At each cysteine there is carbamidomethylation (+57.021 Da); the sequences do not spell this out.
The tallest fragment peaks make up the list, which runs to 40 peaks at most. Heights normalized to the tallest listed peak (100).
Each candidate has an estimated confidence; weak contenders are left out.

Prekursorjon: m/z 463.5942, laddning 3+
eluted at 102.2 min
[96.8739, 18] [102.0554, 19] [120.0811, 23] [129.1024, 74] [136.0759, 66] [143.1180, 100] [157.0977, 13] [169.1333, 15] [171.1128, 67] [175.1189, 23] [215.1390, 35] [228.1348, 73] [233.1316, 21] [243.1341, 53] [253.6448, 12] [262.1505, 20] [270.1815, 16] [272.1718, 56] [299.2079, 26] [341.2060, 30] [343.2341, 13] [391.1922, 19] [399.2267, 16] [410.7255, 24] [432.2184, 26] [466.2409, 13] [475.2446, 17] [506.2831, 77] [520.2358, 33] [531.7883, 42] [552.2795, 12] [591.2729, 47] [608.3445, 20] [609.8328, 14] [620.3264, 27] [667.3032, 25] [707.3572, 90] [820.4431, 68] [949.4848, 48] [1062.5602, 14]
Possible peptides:
1. VAGVLEISNPHPR, probability 99%
Mods: none
Explained intensity: 70%
Backbone bonds with an ion: 10 of 12
Measured neutral mass: 1387.761 Da
Ion assignments: 175.12 y1 +R; 272.17 y2 +P; 506.28 y4 +PH; 253.64 y4++; 620.33 y5 +N; 707.36 y6 +S; 820.44 y7 +I; 410.73 y7++; 949.48 y8 +E; 475.24 y8++; 1062.56 y9 +L; 531.79 y9++; 609.83 y11++ +GV; 171.11 b2 +VA; 228.13 b3 +G; 466.24 y8-H2O++; 143.12 a2; 129.10 int GV-CO; 157.10 int GV; 215.14 int LE-CO; 243.13 int LE; 270.18 int GVL; 399.23 int GVLE; 102.06 imm(E)

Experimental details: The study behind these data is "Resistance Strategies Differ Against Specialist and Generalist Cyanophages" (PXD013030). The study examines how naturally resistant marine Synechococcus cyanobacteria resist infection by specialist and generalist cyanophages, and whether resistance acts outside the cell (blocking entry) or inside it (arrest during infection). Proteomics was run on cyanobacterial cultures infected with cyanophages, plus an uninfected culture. The sample: organism: Synechococcus; treatment: cyanophage infection. Enzymatic digestion was performed using trypsin. Tandem mass spectra were obtained on Q Exactive by means of HCD fragmentation.